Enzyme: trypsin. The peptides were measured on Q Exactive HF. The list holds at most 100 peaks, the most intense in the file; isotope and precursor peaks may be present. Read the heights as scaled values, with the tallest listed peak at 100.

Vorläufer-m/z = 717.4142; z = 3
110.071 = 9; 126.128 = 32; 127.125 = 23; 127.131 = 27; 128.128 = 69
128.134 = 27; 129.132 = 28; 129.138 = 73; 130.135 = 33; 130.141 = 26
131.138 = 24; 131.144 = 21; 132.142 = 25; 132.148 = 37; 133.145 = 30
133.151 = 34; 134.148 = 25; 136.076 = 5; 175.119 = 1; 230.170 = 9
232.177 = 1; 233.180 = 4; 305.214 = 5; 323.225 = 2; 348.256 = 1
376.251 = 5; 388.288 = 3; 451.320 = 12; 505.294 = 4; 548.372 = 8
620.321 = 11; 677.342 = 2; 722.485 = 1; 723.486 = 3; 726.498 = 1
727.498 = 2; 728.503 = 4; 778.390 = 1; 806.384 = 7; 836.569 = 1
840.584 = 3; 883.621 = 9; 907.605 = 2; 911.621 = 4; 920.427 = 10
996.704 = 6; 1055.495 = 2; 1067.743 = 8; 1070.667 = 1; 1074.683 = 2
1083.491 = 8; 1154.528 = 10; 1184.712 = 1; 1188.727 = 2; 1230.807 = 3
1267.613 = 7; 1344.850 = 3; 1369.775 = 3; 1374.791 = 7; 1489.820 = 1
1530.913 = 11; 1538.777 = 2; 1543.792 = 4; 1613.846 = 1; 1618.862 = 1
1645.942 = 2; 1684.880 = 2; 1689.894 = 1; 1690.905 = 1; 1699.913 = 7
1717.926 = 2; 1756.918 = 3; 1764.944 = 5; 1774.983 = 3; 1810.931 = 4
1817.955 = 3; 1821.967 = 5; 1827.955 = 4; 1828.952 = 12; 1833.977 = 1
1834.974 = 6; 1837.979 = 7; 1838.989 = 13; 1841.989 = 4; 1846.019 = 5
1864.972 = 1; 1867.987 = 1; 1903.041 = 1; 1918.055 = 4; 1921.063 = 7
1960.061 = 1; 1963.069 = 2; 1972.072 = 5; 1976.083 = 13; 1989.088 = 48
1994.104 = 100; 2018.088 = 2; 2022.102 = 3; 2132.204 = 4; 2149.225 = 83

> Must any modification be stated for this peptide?
Yes, the peptide is modified: a TMTpro tag on the N-terminus, a TMTpro tag on K10 and a TMTpro tag on K11.

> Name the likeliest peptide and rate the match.
(tmtpro)-AEDGENYAIK(tmtpro)K(tmtpro) [0.99]

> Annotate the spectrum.
reporter ion = 126.128 | reporter ion = 127.125 | reporter ion = 127.131 | reporter ion = 128.128 | reporter ion = 128.134 | reporter ion = 129.132 | reporter ion = 129.138 | reporter ion = 130.135 | reporter ion = 130.141 | reporter ion = 131.138 | reporter ion = 131.144 | reporter ion = 132.142 | reporter ion = 132.148 | reporter ion = 133.145 | reporter ion = 133.151 | reporter ion = 134.148 | imm Y = 136.076 | cleaved tag = 305.214 | a1 = 348.256 | b1 = 376.251 | y1 = 451.320 | b2 = 505.294 | b3 = 620.321 | b4 = 677.342 | a5 = 778.390 | b5 = 806.384 | y2 = 883.621 | b6 = 920.427 | y3 = 996.704 | a7 = 1055.495 | y4 = 1067.743 | b7 = 1083.491 | b8 = 1154.528 | y5 = 1230.807 | b9 = 1267.613 | y6 = 1344.850 | y8 = 1530.913 | y9 = 1645.942 | b10 = 1699.913 | y10 = 1774.983